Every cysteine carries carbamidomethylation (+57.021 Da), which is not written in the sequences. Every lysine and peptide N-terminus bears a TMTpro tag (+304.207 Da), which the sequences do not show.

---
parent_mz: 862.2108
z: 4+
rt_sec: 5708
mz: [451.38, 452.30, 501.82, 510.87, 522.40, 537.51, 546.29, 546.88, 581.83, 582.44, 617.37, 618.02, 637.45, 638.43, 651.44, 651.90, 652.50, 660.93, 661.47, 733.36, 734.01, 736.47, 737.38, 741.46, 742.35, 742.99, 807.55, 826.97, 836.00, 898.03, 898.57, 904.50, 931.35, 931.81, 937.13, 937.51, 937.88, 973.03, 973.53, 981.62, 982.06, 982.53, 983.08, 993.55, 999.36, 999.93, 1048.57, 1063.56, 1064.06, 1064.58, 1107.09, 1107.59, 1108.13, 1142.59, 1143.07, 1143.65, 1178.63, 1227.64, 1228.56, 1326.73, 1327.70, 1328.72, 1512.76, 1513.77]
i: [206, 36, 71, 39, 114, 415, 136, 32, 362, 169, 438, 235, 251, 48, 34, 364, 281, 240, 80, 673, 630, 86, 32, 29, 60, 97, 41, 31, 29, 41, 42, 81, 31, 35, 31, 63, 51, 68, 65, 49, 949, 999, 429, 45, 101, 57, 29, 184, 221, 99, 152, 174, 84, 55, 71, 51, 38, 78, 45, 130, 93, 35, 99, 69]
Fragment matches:
451.38: y1+ +K
522.40: y2+ +A
637.45: y3+ +D
736.47: y4+ +V
807.55: y5+ +A
993.55: y7+ +GE
898.03: y14++
982.53: y16++ +PA
1064.06: y17++ +Y
1107.09: y18++ +S
1142.59: y19++ +A
733.36: b4+
581.83: b9++
617.37: b10++ +A
660.93: b11++ +S
1512.76: y27-H2O++
452.30: y1+ M+1
638.43: y3+ M+1
737.38: y4+ M+1
Plausible peptides:
* VVTEDATAAASYPAPVITDIYGEAVDAK (fairly confident, 90%)
Modified residues: only the fixed ones; Molecular formula: C142[13C]14H247N31[15N]4O51; Monoisotopic mass: 3444.8161 Da; Explained intensity: 41%; Bond coverage: 12 of 27; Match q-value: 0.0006; Protein match: Uncharacterized protein (KY5_6405c, A0A291QIZ3); Organism: Streptomyces formicae; Measured neutral mass: 3444.814 Da; Order taken from the database: V1-E4, D5-A9, P13-A14, P15-Y21, G22-E23

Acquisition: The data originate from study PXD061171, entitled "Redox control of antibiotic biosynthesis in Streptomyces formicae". Taxon: Streptomyces formicae. Sample details: material: whole-cell biomass; medium: SFM agar; time: 5 days growth. Digested with trypsin. The fragmentation method was CID, and the measurements were made on Orbitrap Eclipse. Expect fragment mass errors of up to 0.5 m/z.